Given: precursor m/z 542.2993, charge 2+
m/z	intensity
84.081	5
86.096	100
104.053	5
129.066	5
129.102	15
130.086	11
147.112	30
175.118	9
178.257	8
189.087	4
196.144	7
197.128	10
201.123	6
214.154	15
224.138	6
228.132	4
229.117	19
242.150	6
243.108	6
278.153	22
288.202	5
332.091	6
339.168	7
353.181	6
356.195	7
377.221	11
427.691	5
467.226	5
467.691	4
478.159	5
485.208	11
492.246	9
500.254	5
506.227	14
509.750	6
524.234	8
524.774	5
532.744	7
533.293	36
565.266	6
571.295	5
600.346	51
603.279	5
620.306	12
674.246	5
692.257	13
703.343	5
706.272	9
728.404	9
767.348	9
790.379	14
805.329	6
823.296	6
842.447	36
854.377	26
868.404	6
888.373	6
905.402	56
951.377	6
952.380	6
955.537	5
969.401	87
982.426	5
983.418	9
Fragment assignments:
imm. L/I: 86.096
y1: 175.118
a2: 214.154
b2-H2O: 224.138
b2: 242.150
y2: 288.202
b3-NH3: 339.168
b3: 356.195
b4-NH3: 467.226
prec-H2O²⁺: 533.293
y5: 600.346
y6: 728.404
y7: 842.447
y8: 955.537
Call: QINQPTNIR
ID confidence: almost certain
Other contenders: -
Mods: none
Molecular formula: C45H78N16O15
Cleavages seen: 6 of 8
Precursor neutral mass: 1082.584 Da

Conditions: Recorded for this sample: organism: Saccharomyces cerevisiae. The protease here was trypsin. Fragmentation: HCD.